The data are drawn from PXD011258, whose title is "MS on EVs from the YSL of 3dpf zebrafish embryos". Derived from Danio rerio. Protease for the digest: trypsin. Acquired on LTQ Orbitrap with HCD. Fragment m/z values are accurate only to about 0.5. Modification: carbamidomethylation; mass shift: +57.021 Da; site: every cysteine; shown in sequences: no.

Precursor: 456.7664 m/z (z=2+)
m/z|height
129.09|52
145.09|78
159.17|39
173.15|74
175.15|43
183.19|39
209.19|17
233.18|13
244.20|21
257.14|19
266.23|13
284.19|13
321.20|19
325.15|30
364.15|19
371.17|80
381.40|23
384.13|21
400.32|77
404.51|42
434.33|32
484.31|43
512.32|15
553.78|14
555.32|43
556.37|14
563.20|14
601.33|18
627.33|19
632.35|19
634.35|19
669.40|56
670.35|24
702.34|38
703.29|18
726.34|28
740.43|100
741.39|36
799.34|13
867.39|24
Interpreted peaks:
mz,ion
175.15,y1+ +R
371.17,y3+ +PV
484.31,y4+ +L
555.32,y5+ +A
669.40,y6+ +N
740.43,y7+ +A
173.15,b2+ +TA
244.20,b3+ +A
257.14,y2-NH3+
145.09,a2+
556.37,y5+ iso1
670.35,y6+ iso1
741.39,y7+ iso1
Candidate peptides: {"TAANALPVR": "99%"}
Calculated mass: 911.5189 Da
Matched intensity: 48%
Bond coverage: 6 of 8
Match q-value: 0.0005
Precursor neutral mass: 911.518 Da